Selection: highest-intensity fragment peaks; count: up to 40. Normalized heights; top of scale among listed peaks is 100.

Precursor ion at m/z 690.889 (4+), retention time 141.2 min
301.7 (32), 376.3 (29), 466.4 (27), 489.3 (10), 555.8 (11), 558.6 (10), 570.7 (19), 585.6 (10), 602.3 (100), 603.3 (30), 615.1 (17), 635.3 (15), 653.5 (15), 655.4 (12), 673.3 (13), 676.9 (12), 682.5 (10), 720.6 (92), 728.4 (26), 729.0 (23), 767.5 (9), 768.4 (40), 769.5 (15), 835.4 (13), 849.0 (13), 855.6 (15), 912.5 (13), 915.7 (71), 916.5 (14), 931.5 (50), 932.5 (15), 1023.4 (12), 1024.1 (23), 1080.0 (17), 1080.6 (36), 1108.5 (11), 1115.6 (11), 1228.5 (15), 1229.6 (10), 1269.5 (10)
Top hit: (+229.16)-NPDVLYPSLNIGSFDLAIPEK(+229.16), probable
Mods: a TMT 6/10/11-plex tag on the N-terminus and a TMT 6/10/11-plex tag on K21
Molecular formula: C122[13C]8H204N26[15N]2O37
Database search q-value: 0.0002
Protein match: Alpha-1,3/1,6-mannosyltransferase ALG2 (Alg2, Q9DBE8)
Taxon: Mus musculus
Measured neutral mass: 2759.527 Da
Assignments: 301.7: y3^2, 376.3: y1, 466.4: b6^2, 602.3: y3, 603.3: y3 M+1, 653.5: y10^2, 655.4: b4, 728.4: b11^2, 768.4: b5, 915.7: y15^2, 931.5: b6 or b15^2, 1023.4: b17^2, 1080.0: b18^2, 1115.6: b8, 1228.5: b9, 1229.6: b9 M+1

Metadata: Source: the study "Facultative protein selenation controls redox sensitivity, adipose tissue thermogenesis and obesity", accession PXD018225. Sample from Mus musculus. The peptides come from proteins digested with trypsin. MS/MS on LTQ Orbitrap Velos, fragmentation by CID. Low-resolution MS/MS; allow 0.5 m/z on fragment masses.